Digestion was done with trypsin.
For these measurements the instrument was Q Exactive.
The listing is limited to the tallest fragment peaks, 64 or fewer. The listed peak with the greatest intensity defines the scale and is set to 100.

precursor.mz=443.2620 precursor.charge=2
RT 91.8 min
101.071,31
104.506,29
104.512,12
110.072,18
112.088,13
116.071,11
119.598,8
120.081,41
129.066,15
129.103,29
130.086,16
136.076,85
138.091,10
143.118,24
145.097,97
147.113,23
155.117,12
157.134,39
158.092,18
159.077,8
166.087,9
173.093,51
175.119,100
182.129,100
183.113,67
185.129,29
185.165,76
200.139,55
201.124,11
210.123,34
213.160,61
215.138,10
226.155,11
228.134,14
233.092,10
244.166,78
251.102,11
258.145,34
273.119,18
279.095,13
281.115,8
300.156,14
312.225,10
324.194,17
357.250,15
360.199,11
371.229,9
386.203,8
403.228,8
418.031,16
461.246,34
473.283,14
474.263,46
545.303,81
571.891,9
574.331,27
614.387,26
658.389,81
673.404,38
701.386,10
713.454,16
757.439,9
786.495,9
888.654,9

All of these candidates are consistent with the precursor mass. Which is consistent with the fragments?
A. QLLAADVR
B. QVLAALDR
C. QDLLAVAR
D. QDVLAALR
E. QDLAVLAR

Option B: QVLAALDR. The matched b and y ions number 1 for A, 6 for B, 1 for C, 1 for D and 1 for E.

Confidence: 99%
Ions assigned: [(101.07, "a1"), (112.09, "imm. R-NH3"), (158.09, "y1-NH3"), (175.12, "y1"), (200.14, "a2"), (210.12, "b2-H2O"), (228.13, "b2"), (273.12, "y2-NH3"), (300.16, "internal-ALD"), (324.19, "b3-NH3"), (386.20, "y3-NH3"), (403.23, "y3"), (474.26, "y4"), (545.30, "y5"), (658.39, "y6")]
Likely also present: VLVLTGAGR, charge 2, m/z 443.28; its peaks: b2 213.16, b3 312.23, y4 360.20, y5 461.25, y6 574.33